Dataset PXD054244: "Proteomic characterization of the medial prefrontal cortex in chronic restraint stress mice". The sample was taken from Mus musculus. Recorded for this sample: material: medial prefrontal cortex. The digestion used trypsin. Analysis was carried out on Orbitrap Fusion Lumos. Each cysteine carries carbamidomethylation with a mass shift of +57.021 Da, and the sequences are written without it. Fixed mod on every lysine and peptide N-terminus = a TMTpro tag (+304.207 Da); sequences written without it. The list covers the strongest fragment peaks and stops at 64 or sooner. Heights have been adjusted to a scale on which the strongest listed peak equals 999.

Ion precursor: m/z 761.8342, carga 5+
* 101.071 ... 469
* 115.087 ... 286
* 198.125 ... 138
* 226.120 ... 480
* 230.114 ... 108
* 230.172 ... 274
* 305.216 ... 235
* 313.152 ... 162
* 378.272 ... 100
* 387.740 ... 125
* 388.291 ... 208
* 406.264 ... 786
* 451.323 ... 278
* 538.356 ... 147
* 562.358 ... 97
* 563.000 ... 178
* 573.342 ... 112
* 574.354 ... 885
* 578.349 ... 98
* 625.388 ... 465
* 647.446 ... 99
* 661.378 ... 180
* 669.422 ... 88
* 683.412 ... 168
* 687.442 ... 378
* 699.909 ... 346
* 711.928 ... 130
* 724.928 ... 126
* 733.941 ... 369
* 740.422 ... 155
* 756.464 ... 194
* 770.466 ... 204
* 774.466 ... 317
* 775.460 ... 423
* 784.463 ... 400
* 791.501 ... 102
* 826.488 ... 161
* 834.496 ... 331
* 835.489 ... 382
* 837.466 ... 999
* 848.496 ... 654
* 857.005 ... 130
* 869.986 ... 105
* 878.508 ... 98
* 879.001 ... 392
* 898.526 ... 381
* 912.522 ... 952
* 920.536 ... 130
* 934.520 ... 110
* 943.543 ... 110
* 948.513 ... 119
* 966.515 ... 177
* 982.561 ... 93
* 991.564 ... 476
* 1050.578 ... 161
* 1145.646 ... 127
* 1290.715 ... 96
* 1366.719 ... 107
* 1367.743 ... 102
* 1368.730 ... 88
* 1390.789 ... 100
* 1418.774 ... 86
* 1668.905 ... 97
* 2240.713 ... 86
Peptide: TPALSPQRPLTTQQPQSGTLKEPDSSK (near certain, 99%)
PTMs: only the fixed ones; Molecular formula: C147[13C]21H281N39[15N]6O53; Calculated monoisotopic mass: 3804.1203 Da; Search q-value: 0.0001; From protein: Synapsin-2 (Syn2, Q64332); Precursor neutral mass: 3804.135 Da; Order not fixed by the main ion series: P2-A3, P6-R8, P9-L10, P15-Q16, G18-T19
Fragment ions: 451.32 y1, 538.36 y2, 625.39 y3, 740.42 y4, 837.47 y5, 966.52 y6, 699.91 y7 2+, 756.46 y8 2+, 835.49 y10 2+, 879.00 y11 2+, 991.56 y13 2+, 661.38 y13 3+, 406.26 b1, 574.35 b3, 687.44 b4, 774.47 b5, 578.35 b8 2+, 683.41 b10 2+, 733.94 b11 2+, 784.46 b12 2+, 848.50 b13 2+, 912.52 b14 2+, 948.51 y6-H2O, 826.49 y10-H2O 2+, 934.52 y12-NH3 2+, 669.42 b4-H2O, 982.56 b7-NH3, 724.93 b11-H2O 2+, 775.46 b12-H2O 2+, 1668.91 b26-H2O 2+, 378.27 a1, 198.13 PQ-CO internal, 226.12 PQ internal, 230.11 TQ internal, 313.15 SPQ internal, 562.36 KE internal, 647.45 TLK internal, 101.07 imm Q, 305.22 cleaved tag